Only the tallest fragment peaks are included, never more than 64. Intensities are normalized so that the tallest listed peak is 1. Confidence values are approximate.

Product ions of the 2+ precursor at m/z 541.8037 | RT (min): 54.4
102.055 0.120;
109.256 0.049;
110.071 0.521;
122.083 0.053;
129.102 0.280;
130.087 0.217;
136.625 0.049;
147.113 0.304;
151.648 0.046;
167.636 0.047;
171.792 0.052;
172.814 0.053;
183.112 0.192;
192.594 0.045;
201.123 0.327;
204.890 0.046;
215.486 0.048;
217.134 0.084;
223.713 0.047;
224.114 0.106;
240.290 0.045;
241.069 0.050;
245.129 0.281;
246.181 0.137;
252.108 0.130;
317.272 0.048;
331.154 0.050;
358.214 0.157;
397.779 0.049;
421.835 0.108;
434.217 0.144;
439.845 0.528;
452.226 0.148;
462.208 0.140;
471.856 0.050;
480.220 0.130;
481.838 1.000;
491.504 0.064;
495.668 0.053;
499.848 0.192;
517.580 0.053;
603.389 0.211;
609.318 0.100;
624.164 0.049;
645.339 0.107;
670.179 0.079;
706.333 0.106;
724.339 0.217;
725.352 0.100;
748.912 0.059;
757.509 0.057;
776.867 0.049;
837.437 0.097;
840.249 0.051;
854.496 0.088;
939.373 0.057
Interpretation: EVNHPFIVK
Confidence: confident, 99%
Elemental formula: C51H79N13O13
Calculated monoisotopic mass: 1081.5920 Da
Cleavages seen: 5 of 8
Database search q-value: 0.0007
Measured neutral mass: 1081.593 Da
Ions assigned:
102.055 0.120 [a1];
109.256 0.049 [?];
110.071 0.521 [imm H];
122.083 0.053 [?];
129.102 0.280 [y1-18];
130.087 0.217 [y1-17];
136.625 0.049 [?];
147.113 0.304 [y1];
151.648 0.046 [?];
167.636 0.047 [?];
171.792 0.052 [?];
172.814 0.053 [?];
183.112 0.192 [?];
192.594 0.045 [?];
201.123 0.327 [a2];
204.890 0.046 [?];
215.486 0.048 [?];
217.134 0.084 [?];
223.713 0.047 [?];
224.114 0.106 [?];
240.290 0.045 [?];
241.069 0.050 [?];
245.129 0.281 [?];
246.181 0.137 [y2];
252.108 0.130 [?];
317.272 0.048 [?];
331.154 0.050 [?];
358.214 0.157 [internal-PFI];
397.779 0.049 [?];
421.835 0.108 [?];
434.217 0.144 [?];
439.845 0.528 [?];
452.226 0.148 [a4];
462.208 0.140 [b4-18];
471.856 0.050 [?];
480.220 0.130 [b4];
481.838 1.000 [?];
491.504 0.064 [?];
495.668 0.053 [?];
499.848 0.192 [?];
517.580 0.053 [?];
603.389 0.211 [y5];
609.318 0.100 [?];
624.164 0.049 [?];
645.339 0.107 [?];
670.179 0.079 [?];
706.333 0.106 [b6-18];
724.339 0.217 [b6];
725.352 0.100 [?];
748.912 0.059 [?];
757.509 0.057 [?];
776.867 0.049 [?];
837.437 0.097 [b7];
840.249 0.051 [?];
854.496 0.088 [y7];
939.373 0.057 [?]

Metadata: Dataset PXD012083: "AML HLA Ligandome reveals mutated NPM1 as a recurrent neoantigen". The sample was obtained from Homo sapiens. Sample details: material: peripheral blood mononuclear cells; clinical group: acute myeloid leukemia; extract: HLA-bound peptides (immunoprecipitation). Prep note: protease digestion skipped. Fragmentation was carried out by HCD.